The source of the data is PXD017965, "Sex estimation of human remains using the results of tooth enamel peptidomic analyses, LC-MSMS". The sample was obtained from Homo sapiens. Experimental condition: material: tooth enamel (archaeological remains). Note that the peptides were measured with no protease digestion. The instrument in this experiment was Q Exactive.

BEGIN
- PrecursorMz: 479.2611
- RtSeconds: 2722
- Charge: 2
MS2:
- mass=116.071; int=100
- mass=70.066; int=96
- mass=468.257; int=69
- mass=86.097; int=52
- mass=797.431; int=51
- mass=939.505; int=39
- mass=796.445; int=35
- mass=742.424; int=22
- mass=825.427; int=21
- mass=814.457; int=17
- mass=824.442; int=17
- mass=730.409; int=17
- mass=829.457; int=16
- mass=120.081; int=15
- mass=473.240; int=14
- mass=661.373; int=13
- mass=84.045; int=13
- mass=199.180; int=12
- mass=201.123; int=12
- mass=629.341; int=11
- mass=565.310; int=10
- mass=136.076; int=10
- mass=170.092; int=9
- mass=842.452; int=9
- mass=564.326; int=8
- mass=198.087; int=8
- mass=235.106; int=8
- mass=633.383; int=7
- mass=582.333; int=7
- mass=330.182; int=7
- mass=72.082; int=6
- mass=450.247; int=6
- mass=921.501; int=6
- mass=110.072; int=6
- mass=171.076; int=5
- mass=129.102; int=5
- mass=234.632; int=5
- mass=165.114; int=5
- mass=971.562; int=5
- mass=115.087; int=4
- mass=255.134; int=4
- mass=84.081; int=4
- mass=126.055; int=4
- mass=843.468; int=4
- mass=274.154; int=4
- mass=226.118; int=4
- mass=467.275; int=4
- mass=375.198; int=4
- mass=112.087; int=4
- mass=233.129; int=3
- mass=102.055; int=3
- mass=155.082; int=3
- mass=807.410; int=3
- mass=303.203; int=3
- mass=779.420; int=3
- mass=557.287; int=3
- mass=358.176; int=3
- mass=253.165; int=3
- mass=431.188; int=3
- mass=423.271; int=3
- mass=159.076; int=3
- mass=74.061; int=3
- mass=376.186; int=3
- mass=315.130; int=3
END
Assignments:
* 116.071 = y1
* 70.066 = immonium P
* 468.257 = b4-NH3
* 86.097 = immonium L/I
* 742.424 = y6
* 825.427 = b7-NH3
* 814.457 = a7
* 824.442 = b7-H2O
* 829.457 = y7
* 473.240 = y4
* 661.373 = b6-H2O
* 84.045 = immonium Q-NH3
* 201.123 = internal SI
* 629.341 = y5
* 565.310 = b5-NH3
* 136.076 = immonium Y
* 842.452 = b7
* 564.326 = b5-H2O
* 198.087 = b2-H2O
* 582.333 = b5
* 234.632 = b4-NH3++
* 467.275 = b4-H2O
* 112.087 = immonium R-NH3
* 358.176 = y3-H2O
* 376.186 = y3
Sequences that fit:
1. QSIRPPYP - 99%
Molecular formula: C44H68N12O12; Calculated monoisotopic mass: 956.5080 Da; Mass error: -0.3 ppm; Explained intensity: 63%; Bonds covered: 6 of 7; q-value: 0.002; Protein's organism: Homo sapiens; Observed mass: 956.508 Da; Stretches of unproven order: P6-Y7